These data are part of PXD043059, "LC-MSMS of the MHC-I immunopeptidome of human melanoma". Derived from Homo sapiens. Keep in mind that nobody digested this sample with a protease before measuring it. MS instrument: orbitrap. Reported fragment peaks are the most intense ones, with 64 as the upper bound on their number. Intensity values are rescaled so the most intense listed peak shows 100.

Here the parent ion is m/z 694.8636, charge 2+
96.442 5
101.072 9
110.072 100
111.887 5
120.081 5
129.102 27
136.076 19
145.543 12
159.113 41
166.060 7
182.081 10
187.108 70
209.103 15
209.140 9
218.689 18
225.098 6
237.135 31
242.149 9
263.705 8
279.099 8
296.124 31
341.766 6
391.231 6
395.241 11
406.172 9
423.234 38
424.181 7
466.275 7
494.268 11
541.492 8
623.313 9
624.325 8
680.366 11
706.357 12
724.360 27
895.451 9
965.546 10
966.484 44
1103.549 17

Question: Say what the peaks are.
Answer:
mz,ion
101.072,Imm-Q
110.072,Imm-H
136.076,Imm-Y
159.113,a2
182.081,y1
187.108,b2
209.103,int(HA)
209.140,int(VH-CO)
237.135,int(VH)
242.149,int(LQ)
279.099,y2-NH3
296.124,y2
395.241,a4
406.172,y3-H2O
423.234,b4
424.181,y3
466.275,a5
494.268,b5
623.313,b6
706.357,b7-H2O
724.360,b7
895.451,y7
965.546,b9
966.484,y8
1103.549,y9

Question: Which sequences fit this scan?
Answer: {"SVVHAETKLQNY": "99%"}

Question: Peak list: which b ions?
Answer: b2, b4, b5, b6, b7 and b9.

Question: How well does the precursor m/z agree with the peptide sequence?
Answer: Theoretical m/z 694.8621; mass error +2.2 ppm.

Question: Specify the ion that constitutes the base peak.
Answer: Ion: Imm-H. m/z: 110.072. Corresponds to the immonium ion of histidine.

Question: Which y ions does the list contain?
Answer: y1, y2, y3, y7, y8 and y9.